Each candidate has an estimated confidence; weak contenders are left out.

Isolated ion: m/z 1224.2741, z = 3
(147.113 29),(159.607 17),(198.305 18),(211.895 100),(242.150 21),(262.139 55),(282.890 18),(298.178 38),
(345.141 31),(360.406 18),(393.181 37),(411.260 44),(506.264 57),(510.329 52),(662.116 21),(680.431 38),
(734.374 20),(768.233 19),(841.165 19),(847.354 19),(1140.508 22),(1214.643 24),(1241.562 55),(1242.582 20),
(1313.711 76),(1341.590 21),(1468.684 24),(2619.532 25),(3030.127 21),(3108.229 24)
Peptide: SPLLVGLGDTFNVVASDAMAMLQVTNEYVELMDK
Match confidence: 90%
Modified residues: none
Chemical formula: C161H260N38O53S3
Calculated monoisotopic mass: 3669.7980 Da
Mass error: +0.7 ppm
Bond coverage: 13 of 33
Organism: Bacillus subtilis
Precursor neutral mass: 3669.800 Da
Marked peaks: 1313.711 is b13 | 506.264 is y4 | 262.139 is y2 | 1241.562 is y10 | 510.329 is b5 | 411.260 is b4 | 680.431 is b7 | 298.178 is b3 | 393.181 is y3 | 345.141 is internal TNE | 147.113 is y1 | 1214.643 is b12 | 1468.684 is y12 | 242.150 is internal LQ | 734.374 is y6

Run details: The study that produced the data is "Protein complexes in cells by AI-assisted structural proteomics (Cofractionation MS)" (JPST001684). The sample was obtained from Bacillus subtilis subsp. subtilis str. 168. The sample: strain: 168. Digestion was done with trypsin. Instrument of acquisition: Q Exactive.